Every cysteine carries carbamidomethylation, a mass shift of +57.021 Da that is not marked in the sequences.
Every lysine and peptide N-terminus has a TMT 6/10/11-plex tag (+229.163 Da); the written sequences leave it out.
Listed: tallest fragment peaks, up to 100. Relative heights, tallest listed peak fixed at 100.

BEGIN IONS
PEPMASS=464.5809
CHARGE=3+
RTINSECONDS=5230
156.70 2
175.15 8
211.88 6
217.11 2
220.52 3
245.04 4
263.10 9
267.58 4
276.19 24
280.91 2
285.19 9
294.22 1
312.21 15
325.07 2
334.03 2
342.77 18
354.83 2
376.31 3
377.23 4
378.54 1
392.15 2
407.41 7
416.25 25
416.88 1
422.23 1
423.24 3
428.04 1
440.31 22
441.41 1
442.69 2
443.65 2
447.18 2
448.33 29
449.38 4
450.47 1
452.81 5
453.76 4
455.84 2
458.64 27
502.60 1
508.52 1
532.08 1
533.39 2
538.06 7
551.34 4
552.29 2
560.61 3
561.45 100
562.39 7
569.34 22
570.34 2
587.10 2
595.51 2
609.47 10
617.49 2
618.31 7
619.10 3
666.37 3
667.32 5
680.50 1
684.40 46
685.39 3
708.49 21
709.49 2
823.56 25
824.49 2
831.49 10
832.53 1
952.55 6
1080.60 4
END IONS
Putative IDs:
- FALFDEQHR, 99%
Chemical formula: C61[13C]4H95N16[15N]O17
Calculated monoisotopic mass: 1390.7196 Da
Error: +0.9 ppm
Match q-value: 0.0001
Protein: Transcription initiation factor TFIID subunit 1 (TAF1, P21675)
Position in protein: 1230-1238
Residues the ladder does not order: none
Annotation: {"175.15": "y1 +R", "312.21": "y2 +H", "440.31": "y3 +Q", "569.34": "y4 +E", "285.19": "y4²⁺", "684.40": "y5 +D", "342.77": "y5²⁺", "831.49": "y6 +F", "416.25": "y6²⁺", "377.23": "b1 +F", "448.33": "b2 +A", "561.45": "b3 +L", "708.49": "b4 +F", "354.83": "b4²⁺", "823.56": "b5 +D", "952.55": "b6 +E", "1080.60": "b7 +Q", "609.47": "b8²⁺ +H", "423.24": "y3-NH3", "551.34": "y4-H2O", "276.19": "y4-H2O²⁺", "666.37": "y5-H2O", "667.32": "y5-NH3", "533.39": "a3", "458.64": "p-H2O³⁺", "441.41": "y3 13C", "449.38": "b2 13C", "562.39": "b3 13C", "570.34": "y4 13C", "685.39": "y5 13C", "709.49": "b4 13C", "824.49": "b5 13C", "832.53": "y6 13C"}

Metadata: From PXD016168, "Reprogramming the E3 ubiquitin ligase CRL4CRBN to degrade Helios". The material is from Homo sapiens. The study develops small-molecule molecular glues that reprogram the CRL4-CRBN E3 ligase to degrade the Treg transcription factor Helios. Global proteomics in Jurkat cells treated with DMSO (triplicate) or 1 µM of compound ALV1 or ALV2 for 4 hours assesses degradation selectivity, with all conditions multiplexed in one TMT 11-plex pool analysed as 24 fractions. Conditions of this sample: run type: fraction series; strain: Jurkat; material: cells; health: T-cell acute lymphoblastic leukemia cell line; time: 4 hours; tmt channels: vehicle (DMSO) x3, ALV1 1 µM, ALV2 1 µM; fraction: 19. The sample was digested using trypsin. Spectra were recorded on Orbitrap Fusion Lumos using CID fragmentation. The fragment scans are low resolution (about ±0.5 m/z).